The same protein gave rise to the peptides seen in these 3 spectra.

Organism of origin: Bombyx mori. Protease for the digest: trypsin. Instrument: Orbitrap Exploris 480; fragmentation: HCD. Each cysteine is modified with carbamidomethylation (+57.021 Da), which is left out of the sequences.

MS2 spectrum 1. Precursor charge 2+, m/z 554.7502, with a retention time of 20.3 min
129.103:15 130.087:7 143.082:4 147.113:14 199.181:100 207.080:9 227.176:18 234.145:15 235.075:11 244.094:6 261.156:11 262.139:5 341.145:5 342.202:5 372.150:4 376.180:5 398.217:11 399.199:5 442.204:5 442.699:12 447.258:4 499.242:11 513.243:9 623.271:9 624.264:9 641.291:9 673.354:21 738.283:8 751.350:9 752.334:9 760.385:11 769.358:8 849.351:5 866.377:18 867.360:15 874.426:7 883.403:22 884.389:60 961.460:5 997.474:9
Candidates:
1. M[Oxidation]SNSPENVSK, 99%
Annotated peaks:
129.103 15 y1-H2O+
130.087 7 y1-NH3+
143.082 4 ?
147.113 14 y1+
199.181 100 ?
207.080 9 a2+
227.176 18 ?
234.145 15 y2+
235.075 11 b2+
244.094 6 ?
261.156 11 ?
262.139 5 ?
341.145 5 ?
342.202 5 ?
372.150 4 b4-CH4SO+
376.180 5 ?
398.217 11 ?
399.199 5 ?
442.204 5 ?
442.699 12 ?
447.258 4 y4+
499.242 11 ?
513.243 9 ?
623.271 9 ?
624.264 9 ?
641.291 9 ?
673.354 21 y6+
738.283 8 ?
751.350 9 ?
752.334 9 ?
760.385 11 y7+
769.358 8 ?
849.351 5 ?
866.377 18 ?
867.360 15 ?
874.426 7 y8+
883.403 22 ?
884.389 60 ?
961.460 5 y9+
997.474 9 ?

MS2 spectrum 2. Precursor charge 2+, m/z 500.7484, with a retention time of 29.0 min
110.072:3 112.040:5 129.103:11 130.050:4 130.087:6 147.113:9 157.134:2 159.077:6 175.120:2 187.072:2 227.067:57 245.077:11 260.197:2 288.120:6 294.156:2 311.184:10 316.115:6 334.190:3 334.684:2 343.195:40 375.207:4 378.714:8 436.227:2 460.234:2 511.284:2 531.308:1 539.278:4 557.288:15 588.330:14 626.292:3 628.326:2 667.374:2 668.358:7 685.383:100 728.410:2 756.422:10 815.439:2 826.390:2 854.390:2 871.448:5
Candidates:
1. [Acetyl]-SDAPGRPMK, 99%
Annotated peaks:
110.072 3 ?
112.040 5 ?
129.103 11 y1-H2O+
130.050 4 b1+
130.087 6 y1-NH3+
147.113 9 y1+
157.134 2 ?
159.077 6 internal DA-CO
175.120 2 ?
187.072 2 internal DA
227.067 57 b2-H2O+
245.077 11 b2+
260.197 2 ?
288.120 6 a3+
294.156 2 ?
311.184 10 internal PGR
316.115 6 b3+
334.190 3 ?
334.684 2 y6-NH3++
343.195 40 y6++
375.207 4 y3+
378.714 8 y7++
436.227 2 y8++
460.234 2 ?
511.284 2 ?
531.308 1 y4+
539.278 4 internal PGRPM
557.288 15 ?
588.330 14 y5+
626.292 3 b6+
628.326 2 ?
667.374 2 ?
668.358 7 y6-NH3+
685.383 100 y6+
728.410 2 ?
756.422 10 y7+
815.439 2 ?
826.390 2 a8+
854.390 2 b8+
871.448 5 y8+

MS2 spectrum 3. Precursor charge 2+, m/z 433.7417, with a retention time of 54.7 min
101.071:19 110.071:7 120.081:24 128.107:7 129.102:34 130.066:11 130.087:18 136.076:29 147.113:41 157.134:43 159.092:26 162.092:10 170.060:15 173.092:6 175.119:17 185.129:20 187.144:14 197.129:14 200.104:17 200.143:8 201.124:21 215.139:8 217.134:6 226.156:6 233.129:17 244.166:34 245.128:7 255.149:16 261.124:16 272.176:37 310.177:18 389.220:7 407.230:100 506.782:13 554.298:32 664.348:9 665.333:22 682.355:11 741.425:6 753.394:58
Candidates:
1. IAQFPYK, 99%
Annotated peaks:
101.071 19 Q immonium
110.071 7 ?
120.081 24 F immonium
128.107 7 ?
129.102 34 y1-H2O+
130.066 11 ?
130.087 18 y1-NH3+
136.076 29 Y immonium
147.113 41 y1+
157.134 43 a2+
159.092 26 ?
162.092 10 ?
170.060 15 ?
173.092 6 ?
175.119 17 ?
185.129 20 b2+
187.144 14 ?
197.129 14 ?
200.104 17 internal AQ
200.143 8 ?
201.124 21 ?
215.139 8 ?
217.134 6 internal FP-CO
226.156 6 ?
233.129 17 internal PY-CO
244.166 34 ?
245.128 7 internal FP
255.149 16 ?
261.124 16 internal PY
272.176 37 ?
310.177 18 y2+
389.220 7 y3-H2O+
407.230 100 y3+
506.782 13 ?
554.298 32 y4+
664.348 9 ?
665.333 22 y5-NH3+
682.355 11 y5+
741.425 6 ?
753.394 58 y6+

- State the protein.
  Uncharacterized protein (101746841, A0A8R1WGH0).

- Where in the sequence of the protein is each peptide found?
  SDAPGRPMK (2-10), IAQFPYK (19-25), MSNSPENVSK (54-63).

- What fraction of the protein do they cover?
  Of the 76 residues in the protein, the peptides cover 26, or 34%.